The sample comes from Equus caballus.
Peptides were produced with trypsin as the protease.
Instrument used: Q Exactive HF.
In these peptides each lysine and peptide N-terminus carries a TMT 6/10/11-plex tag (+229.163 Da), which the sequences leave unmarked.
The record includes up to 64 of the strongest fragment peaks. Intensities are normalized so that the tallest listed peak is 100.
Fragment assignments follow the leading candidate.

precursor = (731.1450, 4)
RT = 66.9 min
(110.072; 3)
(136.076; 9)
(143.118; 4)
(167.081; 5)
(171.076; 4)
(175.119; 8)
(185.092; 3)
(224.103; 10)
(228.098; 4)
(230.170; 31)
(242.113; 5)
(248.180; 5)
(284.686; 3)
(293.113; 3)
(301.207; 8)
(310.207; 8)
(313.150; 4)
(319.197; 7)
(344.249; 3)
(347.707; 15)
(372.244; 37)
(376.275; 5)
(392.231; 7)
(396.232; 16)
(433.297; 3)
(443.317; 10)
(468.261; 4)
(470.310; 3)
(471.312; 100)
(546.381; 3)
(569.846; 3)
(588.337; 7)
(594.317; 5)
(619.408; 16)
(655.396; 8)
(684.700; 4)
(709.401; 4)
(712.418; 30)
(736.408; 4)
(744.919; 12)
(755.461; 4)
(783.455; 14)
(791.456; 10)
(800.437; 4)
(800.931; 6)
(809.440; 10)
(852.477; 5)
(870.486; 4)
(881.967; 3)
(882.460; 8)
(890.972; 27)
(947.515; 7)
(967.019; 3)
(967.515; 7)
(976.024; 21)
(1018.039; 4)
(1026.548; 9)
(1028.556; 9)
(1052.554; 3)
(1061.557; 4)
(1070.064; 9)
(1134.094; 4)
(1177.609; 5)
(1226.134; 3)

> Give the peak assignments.
y1 +R = 175.119, y3 +KS = 619.408, y3^2+ = 310.207, y5 +GD = 791.456, y5^2+ = 396.232, y8^2+ +LRD = 588.337, y10^2+ +LE = 709.401, y11^2+ +A = 744.919, y12^2+ +E = 809.440, y13^2+ +Y = 890.972, y13^3+ = 594.317, y14^2+ +I = 947.515, y15^2+ +G = 976.024, y16^2+ +T = 1026.548, y16^3+ = 684.700, y17^2+ +S = 1070.064, y19^2+ +GA = 1134.094, y20^2+ +S = 1177.609, y21^2+ +P = 1226.134, b1 +A = 301.207, b2 +A = 372.244, b3 +V = 471.312, b5 +PS = 655.396, b6 +G = 712.418, b7 +A = 783.455, b8 +S = 870.486, b10 +TG = 1028.556, y11-NH3^2+ = 736.408, y12-H2O^2+ = 800.437, y12-NH3^2+ = 800.931, y13-H2O^2+ = 881.967, y13-NH3^2+ = 882.460, y15-H2O^2+ = 967.019, y15-NH3^2+ = 967.515, y16-NH3^2+ = 1018.039, y17-NH3^2+ = 1061.557, b8-H2O = 852.477, a2 = 344.249, a3 = 443.317, a7 = 755.461, int. PS-H2O = 167.081, int. PS = 185.092, int. PSG-H2O = 224.103, int. PSG = 242.113, int. YE = 293.113, int. PSGA = 313.150, immonium Y = 136.076, cleaved tag = 230.170

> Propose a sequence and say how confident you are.
AAVPSGASTGIYEALELRDGDKSR
Reliability: almost certain, 99%

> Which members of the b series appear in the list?
b1, b2, b3, b5, b6, b7, b8 and b10.

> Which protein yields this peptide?
Beta-enolase (ENO3, F7C959), residues 47 to 70.

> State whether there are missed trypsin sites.
Uncut after R18 and K22; total 2.

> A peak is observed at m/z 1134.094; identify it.
Assignment for m/z 1134.094: y19^2+, i.e. the last 19 residues (GASTGIYEALELRDGDKSR), charge 2+.